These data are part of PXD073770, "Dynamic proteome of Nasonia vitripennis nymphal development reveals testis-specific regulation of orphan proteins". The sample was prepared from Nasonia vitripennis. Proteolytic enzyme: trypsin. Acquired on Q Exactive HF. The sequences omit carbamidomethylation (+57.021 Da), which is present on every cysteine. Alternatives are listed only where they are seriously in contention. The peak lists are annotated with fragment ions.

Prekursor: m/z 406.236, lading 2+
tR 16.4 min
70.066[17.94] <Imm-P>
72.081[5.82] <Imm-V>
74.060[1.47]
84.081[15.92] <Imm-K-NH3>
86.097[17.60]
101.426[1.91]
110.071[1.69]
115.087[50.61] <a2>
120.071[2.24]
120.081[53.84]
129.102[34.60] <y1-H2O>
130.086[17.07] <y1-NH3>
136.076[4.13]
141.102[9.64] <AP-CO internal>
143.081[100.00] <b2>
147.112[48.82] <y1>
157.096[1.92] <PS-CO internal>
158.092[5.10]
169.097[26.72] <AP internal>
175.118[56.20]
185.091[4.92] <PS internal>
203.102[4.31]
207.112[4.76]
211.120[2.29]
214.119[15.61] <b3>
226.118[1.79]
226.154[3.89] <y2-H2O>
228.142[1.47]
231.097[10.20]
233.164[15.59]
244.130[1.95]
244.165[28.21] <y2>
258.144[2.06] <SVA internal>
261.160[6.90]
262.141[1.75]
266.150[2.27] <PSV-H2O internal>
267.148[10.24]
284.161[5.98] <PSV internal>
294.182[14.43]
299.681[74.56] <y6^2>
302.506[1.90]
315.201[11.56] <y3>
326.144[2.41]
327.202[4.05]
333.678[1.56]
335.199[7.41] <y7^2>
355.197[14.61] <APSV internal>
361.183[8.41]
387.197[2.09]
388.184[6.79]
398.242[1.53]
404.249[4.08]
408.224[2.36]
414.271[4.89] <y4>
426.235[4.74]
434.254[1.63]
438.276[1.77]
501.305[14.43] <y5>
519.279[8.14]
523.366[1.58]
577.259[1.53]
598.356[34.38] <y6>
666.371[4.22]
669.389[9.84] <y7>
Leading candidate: AAAPSVAPK
Conf.: confident, 99%
Theoretical neutral mass: 810.4600 Da
Intensity explained: 67%
Bonds covered: 7 of 8
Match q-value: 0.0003